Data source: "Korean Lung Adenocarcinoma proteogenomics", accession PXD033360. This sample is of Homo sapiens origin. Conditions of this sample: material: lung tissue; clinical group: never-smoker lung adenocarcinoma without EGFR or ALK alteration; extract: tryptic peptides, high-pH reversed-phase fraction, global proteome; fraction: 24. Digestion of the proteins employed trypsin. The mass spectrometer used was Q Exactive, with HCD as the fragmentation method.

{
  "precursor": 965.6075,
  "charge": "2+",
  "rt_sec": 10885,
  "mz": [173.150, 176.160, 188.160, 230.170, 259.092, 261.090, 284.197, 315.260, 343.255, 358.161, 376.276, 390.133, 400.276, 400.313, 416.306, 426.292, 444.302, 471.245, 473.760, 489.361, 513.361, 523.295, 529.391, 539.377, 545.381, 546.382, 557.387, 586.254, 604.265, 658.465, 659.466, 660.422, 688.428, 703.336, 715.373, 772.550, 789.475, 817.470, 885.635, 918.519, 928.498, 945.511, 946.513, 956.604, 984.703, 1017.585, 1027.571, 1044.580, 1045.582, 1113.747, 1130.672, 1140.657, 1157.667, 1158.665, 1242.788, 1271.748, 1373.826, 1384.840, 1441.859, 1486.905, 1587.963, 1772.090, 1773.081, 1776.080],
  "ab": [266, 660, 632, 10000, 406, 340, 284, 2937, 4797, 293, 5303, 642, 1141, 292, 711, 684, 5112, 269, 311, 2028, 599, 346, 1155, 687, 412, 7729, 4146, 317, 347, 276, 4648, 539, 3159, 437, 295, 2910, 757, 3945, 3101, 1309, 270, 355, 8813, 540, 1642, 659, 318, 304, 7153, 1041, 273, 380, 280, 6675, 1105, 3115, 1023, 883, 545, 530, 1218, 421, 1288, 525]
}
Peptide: [TMT6plex]-LTLMEEVLLLGLK[TMT6plex]
ID confidence: 99%
Modified residues: a TMT 6/10/11-plex tag on the N-terminus and a TMT 6/10/11-plex tag on K13 | Theoretical neutral mass: 1929.1990 Da | Error: +0.7 ppm | Cleavages seen: 12 of 12 | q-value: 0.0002 | Measured neutral mass: 1929.200 Da | Order not shown by the fragments: none
Annotation: cleaved tag at 230.170 | b6 at 946.513 | y3 at 546.382 | b7 at 1045.582 | b8 at 1158.665 | y1 at 376.276 | b2 at 444.302 | b1 at 343.255 | y4 at 659.466 | b3 at 557.387 | b5 at 817.470 | b4 at 688.428 | b9 at 1271.748 | y6 at 885.635 | a1 at 315.260 | y5 at 772.550 | y2 at 489.361 | y7 at 984.703 | a6 at 918.519 | y12 at 1587.963 | a3 at 529.391 | y9 at 1242.788 | y8 at 1113.747 | y10 at 1373.826 | b10 at 1384.840 | a5 at 789.475 | a2 at 416.306 | b3-H2O at 539.377 | b2-H2O at 426.292 | a7 at 1017.585 | int. MEE at 390.133 | b11 at 1441.859 | precursor-H2O++ at 956.604 | y11 at 1486.905 | int. EE at 259.092 | b8-H2O at 1140.657 | int. ME at 261.090 | b7-H2O at 1027.571 | int. EEV at 358.161 | int. LLG at 284.197 | a8 at 1130.672 | b6-H2O at 928.498 | int. EEVL at 471.245